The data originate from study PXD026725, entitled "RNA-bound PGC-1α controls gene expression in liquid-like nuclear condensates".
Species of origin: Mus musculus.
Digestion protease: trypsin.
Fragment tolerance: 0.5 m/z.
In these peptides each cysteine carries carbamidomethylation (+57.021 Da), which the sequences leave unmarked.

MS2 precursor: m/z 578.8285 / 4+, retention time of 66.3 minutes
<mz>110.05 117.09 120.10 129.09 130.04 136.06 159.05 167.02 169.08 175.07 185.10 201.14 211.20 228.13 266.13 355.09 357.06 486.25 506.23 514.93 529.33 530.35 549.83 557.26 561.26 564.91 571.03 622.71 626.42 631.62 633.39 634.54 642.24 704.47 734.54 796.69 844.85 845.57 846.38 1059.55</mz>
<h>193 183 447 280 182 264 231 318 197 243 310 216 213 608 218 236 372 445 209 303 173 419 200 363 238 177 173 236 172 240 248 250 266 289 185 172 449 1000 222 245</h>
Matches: {"VQLPSVPAFKGHSFLAFPTLR": "90%"}
PTMs: none | Chemical formula: C111H170N28O26 | Theoretical neutral mass: 2311.2841 Da | Precursor mass error: +0.3 ppm | Matched intensity: 32% | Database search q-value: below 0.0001 | Measured neutral mass: 2311.285 Da | Residues the ladder does not order: V1-Q2, L3-V6, P7-H12, S13-L15, T19-L20
Assignments:
imm(H) 110.05
imm(F) 120.10
y1 175.07
b2-NH3 211.20
b2 228.13
y4 486.25
b12^2 631.62
y5 633.39
b18^3 642.24
y6 704.47
y15^2 844.85